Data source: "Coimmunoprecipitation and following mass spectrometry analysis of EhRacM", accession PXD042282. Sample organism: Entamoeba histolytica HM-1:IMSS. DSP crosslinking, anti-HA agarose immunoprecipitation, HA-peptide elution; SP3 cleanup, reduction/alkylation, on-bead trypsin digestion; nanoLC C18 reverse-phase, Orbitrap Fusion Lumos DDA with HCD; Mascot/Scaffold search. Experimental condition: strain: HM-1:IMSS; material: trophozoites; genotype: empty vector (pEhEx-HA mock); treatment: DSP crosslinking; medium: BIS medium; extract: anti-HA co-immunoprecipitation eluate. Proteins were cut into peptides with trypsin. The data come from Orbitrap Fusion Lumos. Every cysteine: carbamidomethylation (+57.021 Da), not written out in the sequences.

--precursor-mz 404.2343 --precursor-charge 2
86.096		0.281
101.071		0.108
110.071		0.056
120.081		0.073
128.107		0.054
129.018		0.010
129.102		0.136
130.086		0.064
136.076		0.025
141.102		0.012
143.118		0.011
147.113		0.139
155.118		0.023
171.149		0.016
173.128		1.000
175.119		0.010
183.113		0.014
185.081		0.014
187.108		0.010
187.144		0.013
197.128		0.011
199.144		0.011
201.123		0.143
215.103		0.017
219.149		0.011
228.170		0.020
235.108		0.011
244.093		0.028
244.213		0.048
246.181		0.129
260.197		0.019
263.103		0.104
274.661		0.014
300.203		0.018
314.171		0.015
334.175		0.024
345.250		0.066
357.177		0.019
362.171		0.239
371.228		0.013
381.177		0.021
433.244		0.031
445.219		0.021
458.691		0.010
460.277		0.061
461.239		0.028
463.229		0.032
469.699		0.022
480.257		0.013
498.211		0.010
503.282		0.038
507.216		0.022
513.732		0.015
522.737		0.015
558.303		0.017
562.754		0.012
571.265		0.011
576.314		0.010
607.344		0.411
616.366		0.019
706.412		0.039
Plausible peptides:
#1 TVFDVVK (prob. 0.99)
Precursor mass error: +0.3 ppm; Share of listed intensity explained: 71%; Bond coverage: 6 of 6; Protein: Malate dehydrogenase, putative (EHI_092450, C4LV07); Location: 72-78; Measured neutral mass: 806.454 Da
Annotation:
- a2, 173.128
- y5, 607.344
- internal-VFD, 362.171
- b2, 201.123
- y1, 147.113
- y1-H2O, 129.102
- y2, 246.181
- internal-FD, 263.103
- F immonium, 120.081
- y3, 345.250
- y1-NH3, 130.086
- y4, 460.277
- y6, 706.412
- internal-VFDV, 461.239
- y2-H2O, 228.170
- internal-DV, 215.103
- internal-VV-CO, 171.149
- internal-DVV, 314.171
- b2-H2O, 183.113
- internal-VV, 199.144
- internal-FD-CO, 235.108
- internal-DV-CO, 187.108